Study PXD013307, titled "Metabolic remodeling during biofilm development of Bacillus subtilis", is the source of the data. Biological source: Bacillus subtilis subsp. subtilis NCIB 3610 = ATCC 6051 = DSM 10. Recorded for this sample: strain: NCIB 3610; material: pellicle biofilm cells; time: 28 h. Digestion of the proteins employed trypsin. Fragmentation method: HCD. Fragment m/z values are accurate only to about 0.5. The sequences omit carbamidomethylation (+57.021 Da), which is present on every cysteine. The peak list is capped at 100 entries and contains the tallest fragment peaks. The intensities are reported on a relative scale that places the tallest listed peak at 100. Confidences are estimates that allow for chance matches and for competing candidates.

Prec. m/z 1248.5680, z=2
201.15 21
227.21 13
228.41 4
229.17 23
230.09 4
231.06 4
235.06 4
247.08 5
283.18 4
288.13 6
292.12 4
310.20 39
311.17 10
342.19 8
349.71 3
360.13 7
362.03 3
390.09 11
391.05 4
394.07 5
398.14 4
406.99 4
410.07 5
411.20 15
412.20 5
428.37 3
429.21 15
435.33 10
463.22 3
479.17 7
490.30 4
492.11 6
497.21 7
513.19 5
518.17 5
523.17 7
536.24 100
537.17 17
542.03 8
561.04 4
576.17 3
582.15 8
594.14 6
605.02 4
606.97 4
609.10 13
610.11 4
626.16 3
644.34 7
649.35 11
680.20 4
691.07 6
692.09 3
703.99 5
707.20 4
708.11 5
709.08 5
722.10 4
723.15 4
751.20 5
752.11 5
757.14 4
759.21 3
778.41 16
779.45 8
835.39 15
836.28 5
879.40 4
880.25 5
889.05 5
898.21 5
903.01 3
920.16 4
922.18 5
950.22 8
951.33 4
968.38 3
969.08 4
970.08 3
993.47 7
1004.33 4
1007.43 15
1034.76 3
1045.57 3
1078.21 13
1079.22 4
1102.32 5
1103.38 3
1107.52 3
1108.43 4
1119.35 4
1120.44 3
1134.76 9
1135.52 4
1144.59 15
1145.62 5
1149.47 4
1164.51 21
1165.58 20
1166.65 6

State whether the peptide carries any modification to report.
No modification to report.

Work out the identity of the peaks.
y2 +YK 310.20
y4 +PE 536.24
y5 +L 649.35
y8 +GDW 1007.43
y9 +H 1144.59
y18^2 1078.21
y19^2 +I 1134.76
b2 +DI 229.17
b3 +I 342.19
b4 +S 429.21
b8 950.22
y2-18 292.12
b4-18 411.20
a2 201.15
y6 or b7 835.39
y4 iso1 537.17
b8 iso1 951.33
y9 iso1 1145.62

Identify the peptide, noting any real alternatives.
DIISMCDDLFAAHGDWLPEYK
Assignment confidence: almost certain
Next best: none

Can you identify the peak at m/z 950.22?
Assignment for m/z 950.22: b8, i.e. the first 8 residues (DIISMCDD), charge 1+.

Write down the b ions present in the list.
b2, b3, b4 and b8.